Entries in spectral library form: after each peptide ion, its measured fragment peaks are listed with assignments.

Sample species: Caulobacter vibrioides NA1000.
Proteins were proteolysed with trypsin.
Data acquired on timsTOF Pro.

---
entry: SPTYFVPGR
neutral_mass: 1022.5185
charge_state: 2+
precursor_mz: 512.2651
peakList:
  - [192.102, 3]
  - [237.101, 3]
  - [237.122, 8, "internal-TY-CO"]
  - [249.055, 3]
  - [249.097, 2]
  - [265.116, 4, "internal-TY"]
  - [268.129, 11, "b_3-H2O"]
  - [283.186, 4]
  - [284.689, 3]
  - [286.140, 17, "b_3"]
  - [311.138, 4, "internal-YF"]
  - [311.180, 2, "y_3-H2O"]
  - [312.163, 10, "y_3-NH3"]
  - [329.194, 40, "y_3"]
  - [362.170, 4, "internal-PTY"]
  - [367.181, 3]
  - [369.704, 2, "y_6^2+"]
  - [375.223, 3]
  - [388.186, 2]
  - [394.168, 2]
  - [401.198, 6]
  - [411.241, 3, "y_4-NH3"]
  - [412.163, 3]
  - [412.189, 7, "internal-TYF"]
  - [417.192, 3]
  - [428.263, 25, "y_4"]
  - [429.249, 2]
  - [431.187, 3, "b_4-H2O"]
  - [432.201, 3]
  - [440.244, 2]
  - [446.680, 3]
  - [449.202, 8, "b_4"]
  - [455.235, 2]
  - [460.205, 3]
  - [481.249, 3]
  - [503.282, 8]
  - [532.332, 3]
  - [575.329, 100, "y_5"]
  - [575.361, 2]
  - [578.338, 3]
  - [592.219, 3]
  - [651.349, 4]
  - [667.299, 2]
  - [676.331, 6]
  - [683.361, 3]
  - [694.347, 12]
  - [701.364, 14]
  - [705.393, 3]
  - [708.368, 13]
  - [738.394, 61, "y_6"]
  - [771.360, 3]
  - [781.385, 2]
  - [807.411, 2]
  - [808.434, 3]
  - [821.426, 3, "y_7-H2O"]
  - [821.441, 9]
  - [837.397, 3]
  - [837.419, 10]
  - [839.409, 4]
  - [839.440, 56, "y_7"]
  - [849.419, 5, "b_8"]
  - [924.447, 9]
  - [936.493, 21, "y_8"]
  - [1005.522, 8]
Assignment confidence: 99%